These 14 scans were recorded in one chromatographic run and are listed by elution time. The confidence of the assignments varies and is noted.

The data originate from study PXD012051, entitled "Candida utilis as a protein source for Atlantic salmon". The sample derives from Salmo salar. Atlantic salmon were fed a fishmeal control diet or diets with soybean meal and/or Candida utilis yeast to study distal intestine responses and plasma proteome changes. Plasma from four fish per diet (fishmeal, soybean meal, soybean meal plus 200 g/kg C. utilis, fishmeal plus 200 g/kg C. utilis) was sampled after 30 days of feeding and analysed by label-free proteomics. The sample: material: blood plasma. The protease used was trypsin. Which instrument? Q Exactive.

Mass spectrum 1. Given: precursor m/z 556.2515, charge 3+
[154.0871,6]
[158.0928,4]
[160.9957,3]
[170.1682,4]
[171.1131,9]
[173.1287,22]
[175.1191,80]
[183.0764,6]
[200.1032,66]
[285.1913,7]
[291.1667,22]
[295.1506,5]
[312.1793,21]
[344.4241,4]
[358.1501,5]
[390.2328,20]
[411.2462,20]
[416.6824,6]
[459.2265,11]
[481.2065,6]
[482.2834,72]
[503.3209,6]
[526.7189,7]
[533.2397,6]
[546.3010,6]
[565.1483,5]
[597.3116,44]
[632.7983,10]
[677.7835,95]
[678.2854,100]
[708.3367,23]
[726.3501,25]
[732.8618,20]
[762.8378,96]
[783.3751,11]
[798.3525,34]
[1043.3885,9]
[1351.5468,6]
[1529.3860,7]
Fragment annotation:
y(1) +R	175.1191
y(2) +H	312.1793
y(3) +V	411.2462
y(4) +A	482.2834
y(5) +D	597.3116
y(11)++	677.7835
y(13)++ +GL	762.8378
y(14)++ +A	798.3525
b(3) +AAG	200.1032
b(13)++	678.2854
y(1)-NH3	158.0928
y(2)-NH3	295.1506
b(10)-H2O++	526.7189
internal GL	171.1131
Ranking:
* AAGLSAC[+57.0215]C[+57.0215]KEDAVHR, carrying a sodium ion in place of a proton (+21.982 Da) at an undetermined site | 90%
Precursor neutral mass: 1665.733 Da

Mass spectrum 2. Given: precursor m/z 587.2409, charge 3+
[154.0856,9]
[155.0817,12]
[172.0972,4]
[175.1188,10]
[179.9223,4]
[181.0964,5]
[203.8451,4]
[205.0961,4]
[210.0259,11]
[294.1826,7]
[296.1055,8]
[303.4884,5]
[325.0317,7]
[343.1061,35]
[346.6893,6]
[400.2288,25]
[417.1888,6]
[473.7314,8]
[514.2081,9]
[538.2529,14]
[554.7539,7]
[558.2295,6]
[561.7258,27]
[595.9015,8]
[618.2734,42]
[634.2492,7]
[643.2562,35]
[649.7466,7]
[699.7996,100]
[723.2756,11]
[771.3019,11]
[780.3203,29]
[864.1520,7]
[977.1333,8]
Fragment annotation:
y(7)++	473.7314
y(8)++ +E	538.2529
y(9)++ +C[+57.0215]	618.2734
y(10)++ +Y	699.7996
y(11)-NH3++	771.3019
b(3)-H2O	343.1061
Ranking:
* EAC[+57.0215]YC[+57.0215]EREERDEL with an M+1 precursor | 90%
Backbone bonds with an ion: 4 of 12 | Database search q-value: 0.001 | Precursor neutral mass: 1758.701 Da (M+1 peak)

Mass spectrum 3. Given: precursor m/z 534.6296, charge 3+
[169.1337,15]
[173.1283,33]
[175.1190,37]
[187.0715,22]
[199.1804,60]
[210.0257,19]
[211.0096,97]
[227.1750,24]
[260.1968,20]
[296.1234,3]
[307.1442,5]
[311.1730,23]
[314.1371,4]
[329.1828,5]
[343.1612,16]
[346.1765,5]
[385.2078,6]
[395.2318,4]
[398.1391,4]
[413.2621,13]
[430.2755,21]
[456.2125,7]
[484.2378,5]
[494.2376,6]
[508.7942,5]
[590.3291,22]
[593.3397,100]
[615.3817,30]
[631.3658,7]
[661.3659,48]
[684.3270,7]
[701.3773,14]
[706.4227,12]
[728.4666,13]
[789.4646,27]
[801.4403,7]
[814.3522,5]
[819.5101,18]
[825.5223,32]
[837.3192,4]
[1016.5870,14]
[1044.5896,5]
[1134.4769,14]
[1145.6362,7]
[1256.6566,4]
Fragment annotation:
y(1) +R	175.1190
y(5)	590.3291
y(6) +A	661.3659
y(7) +K	789.4646
y(7)++	395.2318
y(9) +NL	1016.5870
y(9)++	508.7942
y(10) +E	1145.6362
b(2) +AD	187.0715
internal SQL-H2O	311.1730
internal SQL	329.1828
internal VEN	343.1612
internal DGLV	385.2078
Ranking:
* ADGLVENLKASQLSR with an M+1 precursor | 99%
Backbone bonds with an ion: 7 of 14 | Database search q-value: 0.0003 | Precursor neutral mass: 1600.867 Da (M+1 peak)

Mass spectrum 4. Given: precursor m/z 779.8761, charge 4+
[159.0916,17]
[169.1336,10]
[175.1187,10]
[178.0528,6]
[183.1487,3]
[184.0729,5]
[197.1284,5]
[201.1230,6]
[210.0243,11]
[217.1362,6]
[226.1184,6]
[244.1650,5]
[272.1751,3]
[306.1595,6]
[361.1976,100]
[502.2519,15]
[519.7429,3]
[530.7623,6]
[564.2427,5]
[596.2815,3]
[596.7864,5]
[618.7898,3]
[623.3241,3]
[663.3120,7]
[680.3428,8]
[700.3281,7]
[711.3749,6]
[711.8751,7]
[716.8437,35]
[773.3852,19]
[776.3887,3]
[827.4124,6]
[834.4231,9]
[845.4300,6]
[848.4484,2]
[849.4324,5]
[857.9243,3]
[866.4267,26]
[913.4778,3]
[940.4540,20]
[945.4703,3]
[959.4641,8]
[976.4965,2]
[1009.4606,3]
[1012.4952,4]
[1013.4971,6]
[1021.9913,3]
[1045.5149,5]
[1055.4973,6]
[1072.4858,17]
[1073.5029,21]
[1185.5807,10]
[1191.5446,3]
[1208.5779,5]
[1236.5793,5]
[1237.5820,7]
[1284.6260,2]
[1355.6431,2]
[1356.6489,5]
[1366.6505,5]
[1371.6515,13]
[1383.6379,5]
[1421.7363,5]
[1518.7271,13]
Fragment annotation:
y(1) +R	175.1187
y(2) +W	361.1976
y(8)++	530.7623
y(12)++	716.8437
y(13)++ +I	773.3852
y(14)++ +W	866.4267
y(20)++	1237.5820
b(8)	845.4300
b(9) +N	959.4641
b(10) +N	1073.5029
b(11) +Y	1236.5793
b(11)++	618.7898
b(12) +F	1383.6379
y(16)-H2O++	1012.4952
b(6)-H2O	623.3241
b(7)-H2O	680.3428
b(8)-H2O	827.4124
b(10)-H2O	1055.4973
a(10)	1045.5149
a(11)	1208.5779
a(12)	1355.6431
internal LS	201.1230
Imm-W	159.0916
a(12) M+1	1356.6489
Ranking:
* EANRIGGFNNYFWIGLSDRELEGDWR with an M+2 precursor | 90%
Backbone bonds with an ion: 11 of 25 | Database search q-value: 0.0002 | Precursor neutral mass: 3115.475 Da (M+2 peak)

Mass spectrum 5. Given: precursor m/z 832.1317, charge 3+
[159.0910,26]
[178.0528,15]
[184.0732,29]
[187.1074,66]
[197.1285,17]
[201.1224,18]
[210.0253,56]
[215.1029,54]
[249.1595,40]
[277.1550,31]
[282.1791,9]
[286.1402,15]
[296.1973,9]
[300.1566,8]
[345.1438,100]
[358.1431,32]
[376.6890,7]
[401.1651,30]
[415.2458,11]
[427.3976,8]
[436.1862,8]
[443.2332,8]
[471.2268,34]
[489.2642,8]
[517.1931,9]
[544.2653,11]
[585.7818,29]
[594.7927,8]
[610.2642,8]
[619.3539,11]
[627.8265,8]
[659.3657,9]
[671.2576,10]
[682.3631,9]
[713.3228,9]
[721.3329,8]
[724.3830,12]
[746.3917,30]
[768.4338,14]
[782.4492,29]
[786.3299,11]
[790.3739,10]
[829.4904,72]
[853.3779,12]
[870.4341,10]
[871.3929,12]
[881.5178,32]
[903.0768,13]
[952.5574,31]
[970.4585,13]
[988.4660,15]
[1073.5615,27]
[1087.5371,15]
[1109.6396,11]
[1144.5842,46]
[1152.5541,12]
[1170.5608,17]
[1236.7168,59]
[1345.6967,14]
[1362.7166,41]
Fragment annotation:
y(7)	829.4904
y(7)++	415.2458
y(9) +ED	1073.5615
y(10) +A	1144.5842
b(2) +YI	277.1550
b(7)	782.4492
b(8) +V	881.5178
b(9) +A	952.5574
b(13)	1236.7168
a(2)	249.1595
internal PME	358.1431
internal PMEI	471.2268
Ranking:
* YILLAHAVAVGAGIAEDPMEIIVK with an M+1 precursor | 90%
Backbone bonds with an ion: 8 of 23 | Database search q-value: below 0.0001 | Precursor neutral mass: 2493.373 Da (M+1 peak)

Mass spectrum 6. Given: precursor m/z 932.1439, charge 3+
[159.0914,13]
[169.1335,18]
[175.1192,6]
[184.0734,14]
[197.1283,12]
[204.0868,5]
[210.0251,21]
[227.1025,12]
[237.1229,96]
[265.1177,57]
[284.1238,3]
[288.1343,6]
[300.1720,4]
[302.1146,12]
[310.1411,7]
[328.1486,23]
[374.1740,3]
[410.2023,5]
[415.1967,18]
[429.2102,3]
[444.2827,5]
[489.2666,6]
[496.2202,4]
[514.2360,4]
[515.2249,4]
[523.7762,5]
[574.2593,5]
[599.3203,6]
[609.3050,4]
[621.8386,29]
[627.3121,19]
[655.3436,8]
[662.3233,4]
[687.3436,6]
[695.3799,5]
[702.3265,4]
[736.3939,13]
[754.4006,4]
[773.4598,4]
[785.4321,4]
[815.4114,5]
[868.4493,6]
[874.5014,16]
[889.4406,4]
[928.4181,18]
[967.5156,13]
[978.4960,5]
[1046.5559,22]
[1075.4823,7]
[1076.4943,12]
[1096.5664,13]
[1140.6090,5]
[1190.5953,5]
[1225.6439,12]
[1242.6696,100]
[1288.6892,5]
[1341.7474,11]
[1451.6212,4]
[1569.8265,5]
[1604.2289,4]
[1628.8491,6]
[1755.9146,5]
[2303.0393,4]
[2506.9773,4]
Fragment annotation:
y(4)	489.2666
y(7) +GKV	773.4598
y(8) +T	874.5014
y(10) +GD	1046.5559
y(10)++	523.7762
y(12) +PV	1242.6696
y(12)++	621.8386
y(13) +V	1341.7474
y(15) +DL	1569.8265
y(15)++	785.4321
y(16) +W	1755.9146
b(2) +TY	265.1177
y(12)-NH3	1225.6439
a(2)	237.1229
internal VP-CO	169.1335
internal VP	197.1283
internal PE	227.1025
internal TW	288.1343
internal WI	300.1720
internal WD	302.1146
internal PET-H2O	310.1411
internal PET	328.1486
internal FPE	374.1740
internal IWD	415.1967
internal PETWI	627.3121
Imm-W	159.0914
Ranking:
* TYFPETWIWDLVPVGDTGKVNVEK with an M+1 precursor | 90%
Backbone bonds with an ion: 9 of 23 | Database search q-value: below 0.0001 | Precursor neutral mass: 2793.410 Da (M+1 peak)

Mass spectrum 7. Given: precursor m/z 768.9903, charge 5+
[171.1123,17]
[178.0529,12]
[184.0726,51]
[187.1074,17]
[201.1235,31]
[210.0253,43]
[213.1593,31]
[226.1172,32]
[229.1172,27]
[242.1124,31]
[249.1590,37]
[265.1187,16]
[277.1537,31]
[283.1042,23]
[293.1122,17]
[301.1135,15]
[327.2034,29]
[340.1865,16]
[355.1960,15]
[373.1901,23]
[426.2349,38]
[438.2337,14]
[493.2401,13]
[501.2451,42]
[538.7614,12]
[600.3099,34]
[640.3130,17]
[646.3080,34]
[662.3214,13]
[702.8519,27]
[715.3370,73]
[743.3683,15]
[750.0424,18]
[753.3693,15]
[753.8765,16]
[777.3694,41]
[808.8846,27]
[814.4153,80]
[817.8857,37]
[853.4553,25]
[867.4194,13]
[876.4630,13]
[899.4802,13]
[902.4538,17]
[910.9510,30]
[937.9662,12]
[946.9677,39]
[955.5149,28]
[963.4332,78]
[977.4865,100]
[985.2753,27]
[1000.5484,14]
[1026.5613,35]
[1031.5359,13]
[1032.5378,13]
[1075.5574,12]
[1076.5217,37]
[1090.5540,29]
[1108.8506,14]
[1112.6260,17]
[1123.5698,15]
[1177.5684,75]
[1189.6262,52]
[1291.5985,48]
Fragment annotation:
y(5)	493.2401
y(6) +F	640.3130
y(7) +H	777.3694
y(9) +GE	963.4332
y(10) +L	1076.5217
y(10)++	538.7614
y(11) +T	1177.5684
y(12) +N	1291.5985
y(12)++	646.3080
y(13)++ +L	702.8519
y(14)++ +T	753.3693
y(15)++ +E	817.8857
y(16)++ +V	867.4194
y(17)++ +S	910.9510
y(22)++	1123.5698
b(2) +LV	213.1593
b(9)	1026.5613
b(10) +Y	1189.6262
y(2)-NH3	201.1235
y(15)-H2O++	808.8846
y(18)-NH3++	937.9662
internal PSG	242.1124
internal PSGI	355.1960
internal PSGIA	426.2349
internal PQFQ	501.2451
internal PQFQV	600.3099
internal PQFQVD	715.3370
y(14)++ M+1	753.8765
Ranking:
* LVPQFQVDVYIYEPSGIASVETLNTLGEHFSGMAK with an M+1 precursor | 99%
Backbone bonds with an ion: 16 of 34 | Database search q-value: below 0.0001 | Precursor neutral mass: 3839.915 Da (M+1 peak)

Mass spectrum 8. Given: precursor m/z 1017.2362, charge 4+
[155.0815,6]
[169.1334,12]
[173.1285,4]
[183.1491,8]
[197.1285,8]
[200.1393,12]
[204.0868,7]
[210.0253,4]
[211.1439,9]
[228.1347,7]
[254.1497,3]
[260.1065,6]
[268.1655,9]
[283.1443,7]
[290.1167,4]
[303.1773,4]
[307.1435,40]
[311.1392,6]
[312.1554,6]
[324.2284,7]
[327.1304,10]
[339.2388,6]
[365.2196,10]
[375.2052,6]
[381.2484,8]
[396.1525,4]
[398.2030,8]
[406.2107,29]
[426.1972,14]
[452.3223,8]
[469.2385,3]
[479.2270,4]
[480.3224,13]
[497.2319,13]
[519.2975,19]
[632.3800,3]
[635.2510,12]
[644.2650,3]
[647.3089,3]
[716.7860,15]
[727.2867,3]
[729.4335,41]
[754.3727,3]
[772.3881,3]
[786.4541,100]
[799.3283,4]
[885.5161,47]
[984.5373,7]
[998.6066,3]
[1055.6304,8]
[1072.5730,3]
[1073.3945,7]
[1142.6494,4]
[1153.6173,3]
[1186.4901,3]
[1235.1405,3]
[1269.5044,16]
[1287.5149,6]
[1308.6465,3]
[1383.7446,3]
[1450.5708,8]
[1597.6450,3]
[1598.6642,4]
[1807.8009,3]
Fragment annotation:
y(2) +C[+57.0215]K	307.1435
y(3) +V	406.2107
y(4) +L	519.2975
y(5) +L	632.3800
y(6) +P	729.4335
y(6)++	365.2196
y(7) +G	786.4541
y(8) +V	885.5161
y(9) +L	998.6066
y(10) +G	1055.6304
y(11) +S	1142.6494
b(4)	327.1304
b(5) +V	426.1972
b(6) +A	497.2319
b(8) +DD	727.2867
b(11) +ADC[+57.0215]	1073.3945
b(13) +IT	1287.5149
b(14) +Y	1450.5708
b(15) +F	1597.6450
y(2)-NH3	290.1167
b(6)-H2O	479.2270
b(13)-H2O	1269.5044
a(5)	398.2030
a(6)	469.2385
internal GP	155.0815
internal PV-CO	169.1334
internal PL-CO	183.1491
internal PV	197.1285
internal PL	211.1439
internal GPV	254.1497
internal VC[+57.0215]	260.1065
internal PVA	268.1655
internal YF-CO	283.1443
internal YF	311.1392
internal VDP	312.1554
internal PLL	324.2284
internal GPLL	381.2484
Ranking:
* DGGPVADDADC[+57.0215]ITYFYYSAVDPVKDTSSGLVGPLLVC[+57.0215]K with an M+1 precursor | 99%
Backbone bonds with an ion: 18 of 37 | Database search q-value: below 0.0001 | Precursor neutral mass: 4064.916 Da (M+1 peak)

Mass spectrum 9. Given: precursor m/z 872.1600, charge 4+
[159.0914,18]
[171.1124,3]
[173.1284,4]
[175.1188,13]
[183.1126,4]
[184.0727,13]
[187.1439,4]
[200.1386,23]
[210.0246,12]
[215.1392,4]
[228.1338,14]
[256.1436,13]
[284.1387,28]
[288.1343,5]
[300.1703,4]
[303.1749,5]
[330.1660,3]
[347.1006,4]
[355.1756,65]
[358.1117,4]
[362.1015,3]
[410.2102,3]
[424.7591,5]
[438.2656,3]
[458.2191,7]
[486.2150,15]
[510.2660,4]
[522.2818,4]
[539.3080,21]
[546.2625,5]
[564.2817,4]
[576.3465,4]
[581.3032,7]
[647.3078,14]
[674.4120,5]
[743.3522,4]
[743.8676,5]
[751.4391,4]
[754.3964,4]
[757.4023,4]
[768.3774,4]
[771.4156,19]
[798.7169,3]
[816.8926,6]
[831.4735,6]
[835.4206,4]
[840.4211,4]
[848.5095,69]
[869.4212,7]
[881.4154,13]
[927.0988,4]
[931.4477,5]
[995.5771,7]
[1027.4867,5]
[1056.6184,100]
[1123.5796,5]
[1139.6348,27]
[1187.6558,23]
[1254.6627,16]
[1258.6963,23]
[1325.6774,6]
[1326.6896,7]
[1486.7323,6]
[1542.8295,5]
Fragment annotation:
y(1) +R	175.1188
y(4) +NHL	539.3080
y(7) +PLV	848.5095
y(7)++	424.7591
y(8) +F	995.5771
y(10) +GS	1139.6348
y(11) +D	1254.6627
y(12) +A	1325.6774
y(13)++ +C[+57.0215]	743.3522
y(14)++ +F	816.8926
y(17)++ +TGA	931.4477
b(2) +NL	228.1338
y(4)-NH3	522.2818
y(7)-NH3	831.4735
b(7)-H2O	581.3032
b(8)-NH3	768.3774
b(9)-NH3	869.4212
a(2)	200.1386
internal TLD	330.1660
internal C[+57.0215]AD	347.1006
internal DMD	362.1015
Imm-W	159.0914
y(12) M+1	1326.6896
Ranking:
* NLGGASVWTLDMDDFTGAFC[+57.0215]ADGSFPLVNHLR with an M+2 precursor | 90%
Backbone bonds with an ion: 11 of 31 | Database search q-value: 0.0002 | Precursor neutral mass: 3484.611 Da (M+2 peak)

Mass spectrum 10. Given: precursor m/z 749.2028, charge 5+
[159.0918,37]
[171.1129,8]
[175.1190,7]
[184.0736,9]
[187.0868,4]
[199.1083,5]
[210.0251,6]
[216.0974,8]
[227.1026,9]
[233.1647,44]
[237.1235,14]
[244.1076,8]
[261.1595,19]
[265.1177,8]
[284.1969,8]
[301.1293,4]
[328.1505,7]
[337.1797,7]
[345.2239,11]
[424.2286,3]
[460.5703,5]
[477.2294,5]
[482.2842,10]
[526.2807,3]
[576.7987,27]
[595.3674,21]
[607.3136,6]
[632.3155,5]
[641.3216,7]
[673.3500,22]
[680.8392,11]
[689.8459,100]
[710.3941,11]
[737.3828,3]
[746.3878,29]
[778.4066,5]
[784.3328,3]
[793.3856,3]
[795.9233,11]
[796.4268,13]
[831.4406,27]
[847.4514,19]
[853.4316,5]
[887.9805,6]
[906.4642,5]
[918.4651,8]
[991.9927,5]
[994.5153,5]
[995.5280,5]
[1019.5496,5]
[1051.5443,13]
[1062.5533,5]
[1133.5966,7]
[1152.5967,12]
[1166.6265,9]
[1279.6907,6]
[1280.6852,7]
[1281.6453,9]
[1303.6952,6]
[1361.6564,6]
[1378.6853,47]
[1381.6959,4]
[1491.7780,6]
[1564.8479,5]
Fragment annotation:
y(1) +R	175.1190
y(3) +GL	345.2239
y(4) +H	482.2842
y(5) +L	595.3674
y(6) +D	710.3941
y(7) +H	847.4514
y(7)++	424.2286
y(8) +F	994.5153
y(9) +G	1051.5443
y(9)++	526.2807
y(10) +T	1152.5967
y(10)++	576.7987
y(11) +E	1281.6453
y(11)++	641.3216
y(12) +P	1378.6853
y(12)++	689.8459
y(13) +L	1491.7780
y(13)++	746.3878
y(14)++ +V	795.9233
y(15)++ +A	831.4406
y(16)++ +L	887.9805
b(2) +LF	261.1595
b(10)	1166.6265
b(11) +L	1279.6907
y(11)-H2O++	632.3155
y(12)-NH3	1361.6564
y(12)-H2O++	680.8392
y(13)-H2O++	737.3828
a(2)	233.1647
internal GL	171.1129
internal PE-CO	199.1083
internal PE	227.1026
internal LAV	284.1969
internal PET	328.1505
internal PHMWLL	778.4066
Imm-W	159.0918
y(14)++ M+1	796.4268
b(11) M+1	1280.6852
Ranking:
* LFAGLPHMWLLNLGW[+15.9949]NSLAVLPETGFHDLHGLR with an M+1 precursor | 50%
* LFAGLPHM[+15.9949]WLLNLGWNSLAVLPETGFHDLHGLR with an M+1 precursor | 30%
* LFAGLPHM[+15.9949]WLLN[+0.9840]LGWNSLAVLPETGFHDLHGLR | 5%
Precursor neutral mass: 3740.978 Da (M+1 peak)

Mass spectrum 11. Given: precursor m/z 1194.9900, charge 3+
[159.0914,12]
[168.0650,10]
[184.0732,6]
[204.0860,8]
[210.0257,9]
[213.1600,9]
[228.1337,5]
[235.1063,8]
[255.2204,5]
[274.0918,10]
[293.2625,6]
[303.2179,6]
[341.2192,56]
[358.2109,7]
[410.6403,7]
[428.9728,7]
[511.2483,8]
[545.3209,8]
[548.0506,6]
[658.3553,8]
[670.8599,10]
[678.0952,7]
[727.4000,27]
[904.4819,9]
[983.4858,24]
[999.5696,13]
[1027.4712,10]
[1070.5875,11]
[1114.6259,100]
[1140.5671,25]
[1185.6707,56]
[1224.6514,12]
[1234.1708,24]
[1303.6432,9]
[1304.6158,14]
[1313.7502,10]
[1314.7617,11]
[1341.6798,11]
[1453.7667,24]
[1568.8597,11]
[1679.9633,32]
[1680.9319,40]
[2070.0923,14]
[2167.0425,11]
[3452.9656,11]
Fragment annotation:
y(6)	658.3553
y(8) +FV	904.4819
y(10) +PL	1114.6259
y(11) +A	1185.6707
y(12) +K	1313.7502
b(2) +SF	235.1063
b(9)	983.4858
b(12)++ +PFL	670.8599
b(13) +I	1453.7667
b(13)++	727.4000
b(15) +IL	1679.9633
y(9)-H2O	999.5696
b(22)-H2O++	1224.6514
internal PFL	358.2109
Imm-W	159.0914
y(12) M+1	1314.7617
Ranking:
* SFSSFSALRPFLIILWSDQAKAPLFVGRVTEP with an M+3 precursor | 75%
* SFSSFSALRPFLIILWSDQ[+0.9840]AKAPLFVGRVTEP with an M+2 precursor | 15%
Precursor neutral mass: 3581.948 Da (M+3 peak)

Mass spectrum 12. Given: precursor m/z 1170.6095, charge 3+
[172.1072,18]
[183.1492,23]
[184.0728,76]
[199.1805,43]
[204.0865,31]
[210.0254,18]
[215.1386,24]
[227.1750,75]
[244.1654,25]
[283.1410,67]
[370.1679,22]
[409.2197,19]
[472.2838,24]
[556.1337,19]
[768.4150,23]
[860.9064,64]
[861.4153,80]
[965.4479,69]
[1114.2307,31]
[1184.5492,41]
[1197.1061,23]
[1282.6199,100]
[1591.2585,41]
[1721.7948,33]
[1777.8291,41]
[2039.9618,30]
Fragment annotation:
y(3) +FSR	409.2197
y(7)	965.4479
y(10) +GFI	1282.6199
y(14)++	860.9064
y(15) +G	1777.8291
b(2) +IL	227.1750
a(2)	199.1805
internal PGQ	283.1410
y(14)++ M+1	861.4153
Ranking:
* ILTPGQSLSVVFKVFNGPPEDGFIYYMVFSR with an M+2 precursor | 45%
* ILTPGQSLSVVFKVFN[+0.9840]GPPEDGFIYYMVFSR with an M+1 precursor | 10%
Precursor neutral mass: 3508.807 Da (M+2 peak)

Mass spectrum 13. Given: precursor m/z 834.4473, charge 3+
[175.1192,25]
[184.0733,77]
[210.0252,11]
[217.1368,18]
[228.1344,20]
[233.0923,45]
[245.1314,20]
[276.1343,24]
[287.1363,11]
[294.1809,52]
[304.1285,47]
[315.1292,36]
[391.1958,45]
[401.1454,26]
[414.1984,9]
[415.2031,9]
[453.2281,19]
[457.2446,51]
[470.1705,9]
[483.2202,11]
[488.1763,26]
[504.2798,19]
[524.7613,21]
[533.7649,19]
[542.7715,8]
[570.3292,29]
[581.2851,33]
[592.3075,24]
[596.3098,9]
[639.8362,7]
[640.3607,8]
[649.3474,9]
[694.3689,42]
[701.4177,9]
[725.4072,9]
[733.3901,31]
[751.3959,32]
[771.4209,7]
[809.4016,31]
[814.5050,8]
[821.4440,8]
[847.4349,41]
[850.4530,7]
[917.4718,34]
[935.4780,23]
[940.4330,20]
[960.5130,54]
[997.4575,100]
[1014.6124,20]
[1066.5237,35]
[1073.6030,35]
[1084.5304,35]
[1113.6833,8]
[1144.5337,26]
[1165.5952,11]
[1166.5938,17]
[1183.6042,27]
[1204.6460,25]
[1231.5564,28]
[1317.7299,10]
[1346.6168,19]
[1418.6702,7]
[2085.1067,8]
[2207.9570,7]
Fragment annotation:
y(2) +FK	294.1809
y(3) +Y	457.2446
y(4) +L	570.3292
y(5) +Y	733.3901
y(6) +N	847.4349
y(7) +L	960.5130
y(8) +L	1073.6030
y(9) +M	1204.6460
y(10) +L	1317.7299
b(10)	1084.5304
b(10)++	542.7715
b(11) +V	1183.6042
b(11)++	592.3075
b(7)-H2O	751.3959
b(9)-H2O	935.4780
b(10)-H2O	1066.5237
b(10)-H2O++	533.7649
b(11)-H2O	1165.5952
b(12)-H2O++	639.8362
internal LNY	391.1958
internal PSMV	415.2031
internal LLNY	504.2798
b(11)-H2O M+1	1166.5938
Ranking:
* EPLKSVDPSMVLMLLNYLYFK with an M+1 precursor | 99%
Backbone bonds with an ion: 10 of 20 | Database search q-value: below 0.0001 | Precursor neutral mass: 2500.320 Da (M+1 peak)

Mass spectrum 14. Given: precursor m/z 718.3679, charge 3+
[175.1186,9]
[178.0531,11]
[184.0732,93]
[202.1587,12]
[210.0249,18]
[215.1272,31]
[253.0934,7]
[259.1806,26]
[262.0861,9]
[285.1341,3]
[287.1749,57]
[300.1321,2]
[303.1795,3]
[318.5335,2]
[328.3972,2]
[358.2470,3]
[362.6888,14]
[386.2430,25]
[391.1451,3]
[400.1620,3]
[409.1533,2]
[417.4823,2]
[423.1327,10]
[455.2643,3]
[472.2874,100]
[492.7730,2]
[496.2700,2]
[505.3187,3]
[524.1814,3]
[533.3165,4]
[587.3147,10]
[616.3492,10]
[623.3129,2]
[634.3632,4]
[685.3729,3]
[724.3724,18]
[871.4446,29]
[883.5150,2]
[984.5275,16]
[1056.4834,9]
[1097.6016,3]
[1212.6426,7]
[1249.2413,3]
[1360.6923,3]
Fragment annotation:
y(1) +R	175.1186
b(6)	587.3147
b(7) +H	724.3724
b(7)++	362.6888
b(9) +IF	984.5275
b(9)++	492.7730
b(11) +EV	1212.6426
Ranking:
* LSDLTGHIFEVESESFALR with an M+3 precursor | 40%
Precursor neutral mass: 2152.082 Da (M+3 peak)